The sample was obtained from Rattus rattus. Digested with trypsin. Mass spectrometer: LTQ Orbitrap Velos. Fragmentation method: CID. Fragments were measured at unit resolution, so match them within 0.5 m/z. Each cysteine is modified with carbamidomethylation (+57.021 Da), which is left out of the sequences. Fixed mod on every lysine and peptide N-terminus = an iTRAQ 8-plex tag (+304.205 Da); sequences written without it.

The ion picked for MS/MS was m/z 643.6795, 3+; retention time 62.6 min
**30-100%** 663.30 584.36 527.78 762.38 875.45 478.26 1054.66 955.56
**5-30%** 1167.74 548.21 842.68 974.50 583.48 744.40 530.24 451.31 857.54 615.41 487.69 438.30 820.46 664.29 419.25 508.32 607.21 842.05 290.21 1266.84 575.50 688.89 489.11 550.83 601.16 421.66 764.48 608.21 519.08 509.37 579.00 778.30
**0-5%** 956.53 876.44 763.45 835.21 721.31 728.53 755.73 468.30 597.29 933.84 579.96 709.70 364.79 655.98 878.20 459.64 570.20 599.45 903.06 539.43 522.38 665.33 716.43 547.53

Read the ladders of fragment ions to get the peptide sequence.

In neutral form, the 3+ precursor at m/z 643.6795 has a mass of 1928.017 Da.

The y series goes from the C-terminus, and its starting value is water plus a proton (19.018):
y2 290.21: +271.19 = possibly D + R
y3 419.25: +129.04 = E
y4 548.21: +128.96 = E
y5 663.30: +115.09 = D
y6 762.38: +99.08 = V
y7 875.45: +113.07 = L/I
y8 974.50: +99.05 = V
What remains between the final y ion and the whole peptide (MH+)? 954.52 = a gap that this step does not resolve

Reading from the N-terminal end, the b series starts at a proton (1.007):
b1 468.30: +467.29 = Y with the terminal +304.21
b2 615.41: +147.11 = F
b3 728.53: +113.12 = L/I
b4 842.68: +114.15 = N
b5 955.56: +112.88 = L/I
b6 1054.66: +99.10 = V
b7 1167.74: +113.08 = L/I
b8 1266.84: +99.10 = V

The steps fix YFLNLVLVDEE[271.19 Da], where a mass stands for residues that they leave open. Each L may be isoleucine.

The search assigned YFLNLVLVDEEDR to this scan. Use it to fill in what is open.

DR accounts for the 271.19 gap (calc. 271.128).
Calculated mass 1928.020 Da; observed 1928.017 Da.

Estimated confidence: 0.99
Marked peaks: y2 at 290.21; y3 at 419.25; y4 at 548.21; y5 at 663.30; y6 at 762.38; y7 at 875.45; y7^2 at 438.30; y8 at 974.50; y8^2 at 487.69; b1 at 468.30; b2 at 615.41; b3 at 728.53; b4 at 842.68; b5 at 955.56; b6 at 1054.66; b6^2 at 527.78; b7 at 1167.74; b7^2 at 584.36; b8 at 1266.84; b11^2 at 820.46; y4-H2O at 530.24; y6-H2O at 744.40; y5 13C at 664.29; y6 13C at 763.45; y7 13C at 876.44